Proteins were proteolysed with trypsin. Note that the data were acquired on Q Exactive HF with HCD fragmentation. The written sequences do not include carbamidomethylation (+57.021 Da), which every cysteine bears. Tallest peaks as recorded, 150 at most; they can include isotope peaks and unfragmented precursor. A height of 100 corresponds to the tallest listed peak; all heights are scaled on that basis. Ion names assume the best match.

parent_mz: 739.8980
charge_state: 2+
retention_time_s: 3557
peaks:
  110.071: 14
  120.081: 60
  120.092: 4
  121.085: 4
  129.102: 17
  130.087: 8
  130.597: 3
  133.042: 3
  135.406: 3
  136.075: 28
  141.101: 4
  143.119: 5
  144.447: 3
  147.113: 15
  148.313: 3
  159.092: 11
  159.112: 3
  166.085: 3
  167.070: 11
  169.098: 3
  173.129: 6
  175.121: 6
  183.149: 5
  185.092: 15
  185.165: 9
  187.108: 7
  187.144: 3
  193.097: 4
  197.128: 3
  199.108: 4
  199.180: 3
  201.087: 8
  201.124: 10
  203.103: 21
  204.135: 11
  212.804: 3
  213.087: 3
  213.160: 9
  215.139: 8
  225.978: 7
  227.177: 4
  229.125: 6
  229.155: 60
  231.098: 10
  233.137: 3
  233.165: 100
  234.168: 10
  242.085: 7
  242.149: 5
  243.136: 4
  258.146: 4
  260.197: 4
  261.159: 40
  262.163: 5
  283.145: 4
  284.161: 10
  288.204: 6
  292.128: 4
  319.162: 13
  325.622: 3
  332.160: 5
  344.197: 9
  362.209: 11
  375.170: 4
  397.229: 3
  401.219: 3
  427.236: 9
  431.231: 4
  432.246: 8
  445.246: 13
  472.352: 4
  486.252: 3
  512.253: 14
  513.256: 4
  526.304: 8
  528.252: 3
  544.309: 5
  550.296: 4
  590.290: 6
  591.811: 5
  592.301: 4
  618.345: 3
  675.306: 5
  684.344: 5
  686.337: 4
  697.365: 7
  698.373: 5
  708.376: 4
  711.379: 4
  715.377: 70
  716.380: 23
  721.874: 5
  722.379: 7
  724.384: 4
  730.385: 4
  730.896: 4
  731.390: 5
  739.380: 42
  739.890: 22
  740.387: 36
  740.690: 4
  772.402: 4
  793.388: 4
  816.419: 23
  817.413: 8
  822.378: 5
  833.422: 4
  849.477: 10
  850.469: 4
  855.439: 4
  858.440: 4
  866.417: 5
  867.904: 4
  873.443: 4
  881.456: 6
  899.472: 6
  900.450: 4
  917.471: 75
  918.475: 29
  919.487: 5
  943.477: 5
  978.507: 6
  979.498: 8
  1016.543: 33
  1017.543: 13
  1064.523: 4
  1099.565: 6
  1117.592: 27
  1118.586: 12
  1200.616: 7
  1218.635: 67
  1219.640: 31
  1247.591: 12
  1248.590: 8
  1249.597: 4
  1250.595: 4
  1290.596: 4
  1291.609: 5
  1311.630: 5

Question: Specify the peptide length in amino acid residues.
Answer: 13 residues in total.

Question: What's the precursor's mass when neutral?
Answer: 1477.781 Da, where the mass equals 2 times (m/z − 1.00728).

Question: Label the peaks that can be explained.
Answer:
- 147.113: y1 +K
- 204.135: y2 +G
- 319.162: y3 +D
- 432.246: y4 +L
- 715.377: y6 +PW
- 816.419: y7 +T
- 917.471: y8 +T
- 1016.543: y9 +V
- 1117.592: y10 +T
- 1218.635: y11 +T
- 261.159: b2 +FI
- 362.209: b3 +T
- 129.102: y1-H2O
- 130.087: y1-NH3
- 187.108: y2-NH3
- 697.365: y6-H2O
- 899.472: y8-H2O
- 900.450: y8-NH3
- 1099.565: y10-H2O
- 550.296: y10-H2O++
- 1200.616: y11-H2O
- 344.197: b3-H2O
- 445.246: b4-H2O
- 544.309: b5-H2O
- 233.165: a2
- 730.896: precursor-H2O++
- 731.390: precursor-NH3++
- 173.129: int. TV-CO
- 185.092: int. TT-H2O
- 187.144: int. IT-CO
- 197.128: int. IT-H2O
- 199.108: int. TP
- 201.124: int. TV
- 203.103: int. TT
- 215.139: int. IT
- 512.253: int. PWLD
- 120.081: imm. F
- 159.092: imm. W
- 121.085: imm. F isotope
- 234.168: a2 isotope
- 262.163: b2 isotope
- 513.256: int. PWLD isotope
- 698.373: y6-H2O isotope
- 716.380: y6 isotope
- 918.475: y8 isotope
- 919.487: y8 2nd isotope
- 1017.543: y9 isotope
- 1118.586: y10 isotope
- 1219.640: y11 isotope

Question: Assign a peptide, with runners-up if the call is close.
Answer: FITTVTTPWLDGK
ID confidence: almost certain

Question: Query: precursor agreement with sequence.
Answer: The calculated m/z equals 739.8981; accordingly, the error equals -0.2 ppm.

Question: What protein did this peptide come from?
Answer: peptidylprolyl isomerase (SMAX5B_005108, A0A2U9BVW0), residues 454 to 466 (shared; other genes: 1).

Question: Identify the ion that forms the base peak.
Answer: The ion observed at m/z 233.165 is a2. It represents the first 2 residues (FI), charge 1+, minus CO.

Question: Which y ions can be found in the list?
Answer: y1, y2, y3, y4, y6, y7, y8, y9, y10 and y11.